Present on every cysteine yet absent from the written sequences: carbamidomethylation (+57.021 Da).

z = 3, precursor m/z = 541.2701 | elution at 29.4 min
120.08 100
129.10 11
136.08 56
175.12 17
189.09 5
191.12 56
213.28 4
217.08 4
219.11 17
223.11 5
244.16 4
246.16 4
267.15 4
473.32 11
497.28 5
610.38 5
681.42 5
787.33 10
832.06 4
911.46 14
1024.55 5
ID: AFYSELDDAHKVAR, probability 0.99
Modified residues: none
Molecular formula: C72H108N20O23
Mass error: -0.7 ppm
Share of listed intensity explained: 87%
Bond coverage: 8 of 13
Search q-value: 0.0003
Observed mass: 1620.788 Da
Order not fixed by the main ion series: A1-F2, Y3-E5, K11-V12
Matched peaks: {"immonium F": 120.08, "immonium Y": 136.08, "y1+": 175.12, "internal-SE-CO": 189.09, "a2+": 191.12, "internal-SE": 217.08, "b2+": 219.11, "y2+": 246.16, "y4+": 473.32, "y5+": 610.38, "y6+": 681.42, "y8+": 911.46, "y9+": 1024.55}

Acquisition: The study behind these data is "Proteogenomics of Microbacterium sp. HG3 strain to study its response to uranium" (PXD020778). Source organism: Microbacterium sp. Digestion was done with trypsin. Instrument: Q Exactive HF.